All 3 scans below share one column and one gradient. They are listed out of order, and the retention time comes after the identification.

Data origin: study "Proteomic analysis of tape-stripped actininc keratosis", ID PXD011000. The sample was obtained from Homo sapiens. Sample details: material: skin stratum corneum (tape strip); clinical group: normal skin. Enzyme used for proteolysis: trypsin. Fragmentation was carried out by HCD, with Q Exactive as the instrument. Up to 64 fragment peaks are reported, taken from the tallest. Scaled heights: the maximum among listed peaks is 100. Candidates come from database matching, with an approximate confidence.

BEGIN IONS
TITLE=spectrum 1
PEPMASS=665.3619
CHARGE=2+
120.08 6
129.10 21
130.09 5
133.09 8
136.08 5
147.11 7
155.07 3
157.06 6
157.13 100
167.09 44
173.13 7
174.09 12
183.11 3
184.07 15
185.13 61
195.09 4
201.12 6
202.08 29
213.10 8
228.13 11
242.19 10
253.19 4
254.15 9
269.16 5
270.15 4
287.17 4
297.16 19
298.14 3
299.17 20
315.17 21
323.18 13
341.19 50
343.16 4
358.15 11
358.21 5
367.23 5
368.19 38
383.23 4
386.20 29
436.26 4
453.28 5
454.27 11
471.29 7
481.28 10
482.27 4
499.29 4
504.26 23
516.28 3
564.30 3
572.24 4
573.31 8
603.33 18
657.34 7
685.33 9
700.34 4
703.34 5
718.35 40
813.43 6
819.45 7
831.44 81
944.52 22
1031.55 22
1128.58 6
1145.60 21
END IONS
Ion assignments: 147.11 y1, 341.19 y2, 504.26 y3, 603.33 y4, 718.35 y5, 831.44 y6, 944.52 y7, 1031.55 y8, 516.28 y8 2+, 1145.60 y9, 573.31 y9 2+, 185.13 b2, 299.17 b3, 386.20 b4, 499.29 b5, 129.10 y1-H2O, 130.09 y1-NH3, 323.18 y2-H2O, 700.34 y5-H2O, 813.43 y6-H2O, 1128.58 y9-NH3, 564.30 y9-H2O 2+, 368.19 b4-H2O, 481.28 b5-H2O, 157.13 a2, 358.21 a4, 471.29 a5, 173.13 SI-CO internal, 174.09 NS-CO internal, 183.11 SI-H2O internal, 184.07 NS-H2O internal, 201.12 SI internal, 202.08 NS internal, 228.13 LN internal, 297.16 LNS-H2O internal, 315.17 LNS internal, 358.15 YH(cam) internal, 572.24 DVYH(cam) internal, 136.08 Y immonium
Candidates, best first:
1) ALNSIIDVYH(cam)K [90%]
tR = 96.3 min

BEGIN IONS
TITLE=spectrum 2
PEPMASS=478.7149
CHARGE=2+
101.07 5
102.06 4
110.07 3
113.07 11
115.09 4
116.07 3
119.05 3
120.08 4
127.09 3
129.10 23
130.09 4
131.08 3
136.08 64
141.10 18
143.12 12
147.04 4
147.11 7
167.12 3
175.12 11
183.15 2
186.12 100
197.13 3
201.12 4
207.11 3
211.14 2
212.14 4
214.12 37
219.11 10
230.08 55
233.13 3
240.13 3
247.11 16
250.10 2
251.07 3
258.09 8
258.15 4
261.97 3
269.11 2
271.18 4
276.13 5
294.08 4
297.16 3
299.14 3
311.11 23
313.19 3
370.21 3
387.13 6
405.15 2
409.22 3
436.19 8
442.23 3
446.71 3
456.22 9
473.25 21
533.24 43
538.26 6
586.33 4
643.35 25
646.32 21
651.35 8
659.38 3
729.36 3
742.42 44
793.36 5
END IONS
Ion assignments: 147.11 y1, 436.19 y3, 533.24 y4, 646.32 y5, 793.36 y6, 311.11 b2, 129.10 y1-H2O, 130.09 y1-NH3, 258.15 y2-H2O, 729.36 y6-CH4SO, 247.11 b2-CH4SO, 446.71 prec-CH4SO 2+, 387.13 PC(cam)E internal, 102.06 E immonium, 136.08 Y immonium
Candidates, best first:
1) YM(ox)IPC(cam)EK [99%]
tR = 62.9 min

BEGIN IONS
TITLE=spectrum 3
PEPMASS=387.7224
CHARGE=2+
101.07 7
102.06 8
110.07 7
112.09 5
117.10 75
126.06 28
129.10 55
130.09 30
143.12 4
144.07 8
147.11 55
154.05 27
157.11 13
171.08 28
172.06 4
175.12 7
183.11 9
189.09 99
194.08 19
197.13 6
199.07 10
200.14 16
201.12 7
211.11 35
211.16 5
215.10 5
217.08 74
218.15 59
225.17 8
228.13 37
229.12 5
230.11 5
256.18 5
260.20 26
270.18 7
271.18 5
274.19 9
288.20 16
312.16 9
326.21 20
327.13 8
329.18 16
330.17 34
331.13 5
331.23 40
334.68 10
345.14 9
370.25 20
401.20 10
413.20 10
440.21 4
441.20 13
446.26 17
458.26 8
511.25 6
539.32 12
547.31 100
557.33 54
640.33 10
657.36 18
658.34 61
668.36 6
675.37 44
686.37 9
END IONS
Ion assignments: 147.11 y1, 218.15 y2, 331.23 y3, 446.26 y4, 547.31 y5, 675.37 y6, 228.13 b2, 329.18 b3, 129.10 y1-H2O, 130.09 y1-NH3, 201.12 y2-NH3, 657.36 y6-H2O, 658.34 y6-NH3, 211.11 b2-NH3, 312.16 b3-NH3, 200.14 a2, 327.13 QTD-H2O internal, 330.17 TDL internal, 345.14 QTD internal, 401.20 TDLA internal, 101.07 Q immonium
Candidates, best first:
1) VQTDLAK [99%]
tR = 43.7 min